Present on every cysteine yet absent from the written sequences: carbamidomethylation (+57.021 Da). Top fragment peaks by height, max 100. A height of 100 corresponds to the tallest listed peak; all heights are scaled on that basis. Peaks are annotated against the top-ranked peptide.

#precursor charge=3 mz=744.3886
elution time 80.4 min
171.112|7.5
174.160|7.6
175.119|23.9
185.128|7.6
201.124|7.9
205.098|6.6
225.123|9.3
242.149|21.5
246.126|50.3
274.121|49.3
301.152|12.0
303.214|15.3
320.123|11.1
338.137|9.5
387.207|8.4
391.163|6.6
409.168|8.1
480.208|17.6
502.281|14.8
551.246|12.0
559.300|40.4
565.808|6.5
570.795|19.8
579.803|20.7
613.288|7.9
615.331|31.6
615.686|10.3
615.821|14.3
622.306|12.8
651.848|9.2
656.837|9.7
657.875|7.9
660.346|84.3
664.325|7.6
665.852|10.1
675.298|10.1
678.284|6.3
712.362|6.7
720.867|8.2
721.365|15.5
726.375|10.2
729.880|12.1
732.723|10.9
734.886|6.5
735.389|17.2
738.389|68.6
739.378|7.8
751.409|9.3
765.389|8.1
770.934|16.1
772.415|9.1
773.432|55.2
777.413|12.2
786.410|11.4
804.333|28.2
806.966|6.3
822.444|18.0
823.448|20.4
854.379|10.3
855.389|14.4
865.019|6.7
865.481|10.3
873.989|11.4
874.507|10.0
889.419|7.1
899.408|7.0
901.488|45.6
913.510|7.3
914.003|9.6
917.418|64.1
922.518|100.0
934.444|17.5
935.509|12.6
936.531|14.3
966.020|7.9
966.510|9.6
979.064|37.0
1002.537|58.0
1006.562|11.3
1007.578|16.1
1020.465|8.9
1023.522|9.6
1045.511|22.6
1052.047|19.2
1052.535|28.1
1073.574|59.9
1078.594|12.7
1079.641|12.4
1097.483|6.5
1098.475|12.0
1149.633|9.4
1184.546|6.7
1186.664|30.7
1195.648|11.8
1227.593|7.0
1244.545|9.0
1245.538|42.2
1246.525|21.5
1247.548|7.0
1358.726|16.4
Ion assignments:
y_1	175.119
y_4	502.281
y_5	559.300
y_6	660.346
y_7	773.432
y_8	901.488
y_9	1002.537
y_10	1073.574
y_11	1186.664
y_12^2	657.875
y_17^2	922.518
y_18^2	966.020
y_19^2	1023.522
y_20^2	1052.047
b_3	301.152
b_7	675.298
b_8	804.333
b_9	917.418
b_10	1045.511
b_11^2	579.803
b_12^2	615.331
b_13^2	665.852
b_14^2	729.880
b_15^2	786.410
y_17-H2O^2	913.510
y_17-NH3^2	914.003
b_9-H2O	899.408
b_11-H2O^2	570.795
b_13-H2O^2	656.837
b_14-H2O^2	720.867
b_14-NH3^2	721.365
b_15-H2O^2	777.413
a_9	889.419
precursor-H2O^3	738.389
internal LA	185.128
internal QL	242.149
ID: KGDSSAEELKLATQLTGPVMR
How sure: 99%
Mods: none
Chemical formula: C94H163N27O33S
Theoretical neutral mass: 2230.1627 Da
Backbone bonds with an ion: 16 of 20
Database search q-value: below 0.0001
Observed mass: 2230.144 Da
Residues whose order the peaks leave open: S5-E7, P18-M20

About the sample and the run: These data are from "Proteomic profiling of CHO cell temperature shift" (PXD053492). The sample was taken from Cricetulus griseus. Experimental condition: strain: CHO-K1 (monoclonal antibody producing); material: cells; medium: SFM-II; treatment: 37 °C (no shift). The peptides result from digestion with trypsin. How were the spectra acquired? On Orbitrap Eclipse, using HCD.